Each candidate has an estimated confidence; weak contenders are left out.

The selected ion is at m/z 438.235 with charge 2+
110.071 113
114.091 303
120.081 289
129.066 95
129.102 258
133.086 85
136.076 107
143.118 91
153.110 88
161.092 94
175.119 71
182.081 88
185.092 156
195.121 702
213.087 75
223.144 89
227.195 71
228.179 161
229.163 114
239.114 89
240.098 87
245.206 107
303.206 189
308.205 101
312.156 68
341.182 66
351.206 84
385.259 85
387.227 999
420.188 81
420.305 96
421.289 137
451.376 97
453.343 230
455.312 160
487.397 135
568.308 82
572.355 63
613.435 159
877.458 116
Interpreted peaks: 120.081 -> Imm-F; 161.092 -> y2; 185.092 -> a2; 213.087 -> b2; 312.156 -> b3; 568.308 -> b5
Ranked matches:
#1 DPVKQFAA (90%)
Intensity explained: 12% | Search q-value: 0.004 | From protein: Pyridoxine-5'-phosphate oxidase (PNPO, Q9NVS9) | Residues whose order the peaks leave open: D1-P2, K4-Q5

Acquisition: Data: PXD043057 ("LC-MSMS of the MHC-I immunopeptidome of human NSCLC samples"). The sample is from Homo sapiens. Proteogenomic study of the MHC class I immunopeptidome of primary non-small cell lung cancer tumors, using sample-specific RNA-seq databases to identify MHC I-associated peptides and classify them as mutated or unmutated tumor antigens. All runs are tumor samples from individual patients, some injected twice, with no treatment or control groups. The sample: material: lung tumor tissue; clinical group: non-small cell lung carcinoma; extract: MHC class I immunoprecipitation (W6/32), eluted peptides. The samples were not digested with a protease. Instrument used: orbitrap.